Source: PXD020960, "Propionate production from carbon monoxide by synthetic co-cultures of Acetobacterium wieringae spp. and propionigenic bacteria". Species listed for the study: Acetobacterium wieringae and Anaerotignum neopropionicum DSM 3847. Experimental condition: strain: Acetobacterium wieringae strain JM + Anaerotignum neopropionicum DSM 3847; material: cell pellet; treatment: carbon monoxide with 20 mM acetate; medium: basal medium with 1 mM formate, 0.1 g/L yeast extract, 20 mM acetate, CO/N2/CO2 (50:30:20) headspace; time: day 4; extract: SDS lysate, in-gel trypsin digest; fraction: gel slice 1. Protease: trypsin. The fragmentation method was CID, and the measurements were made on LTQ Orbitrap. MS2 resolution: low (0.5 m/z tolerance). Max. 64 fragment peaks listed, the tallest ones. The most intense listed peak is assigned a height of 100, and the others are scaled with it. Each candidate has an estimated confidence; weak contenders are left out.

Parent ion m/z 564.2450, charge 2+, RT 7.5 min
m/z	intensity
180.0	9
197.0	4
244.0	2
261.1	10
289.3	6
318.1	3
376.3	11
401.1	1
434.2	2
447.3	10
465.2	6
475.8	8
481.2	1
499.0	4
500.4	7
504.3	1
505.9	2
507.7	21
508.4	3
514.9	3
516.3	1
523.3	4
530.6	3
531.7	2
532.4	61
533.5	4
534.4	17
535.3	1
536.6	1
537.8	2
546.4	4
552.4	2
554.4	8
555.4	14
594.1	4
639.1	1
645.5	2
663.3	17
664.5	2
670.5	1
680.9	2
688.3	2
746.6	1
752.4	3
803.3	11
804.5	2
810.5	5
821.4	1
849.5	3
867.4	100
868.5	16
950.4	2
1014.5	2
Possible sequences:
* IM[+15.9949]GM[+15.9949]ESASGGR (99%)
Theoretical neutral mass: 1126.4747 Da; Bonds covered: 7 of 10; Protein: Elongation factor G (fusA, A0A5D0WND1); Location: 626-636; Species: Acetobacterium wieringae; Observed mass: 1126.475 Da; Stretches of unproven order: S6-A7, G9-R11
Explained peaks: 261.1 is b2, 289.3 is y3, 318.1 is b3, 376.3 is y4, 447.3 is y5 or b4-H2O, 465.2 is b4, 507.7 is y10²⁺, 534.4 is y6, 535.3 is y6 isotope, 555.4 is precursor-H2O²⁺, 594.1 is b5, 663.3 is y7, 664.5 is y7 isotope, 752.4 is b7, 810.5 is y8, 849.5 is y9-H2O, 867.4 is y9, 868.5 is y9 isotope, 1014.5 is y10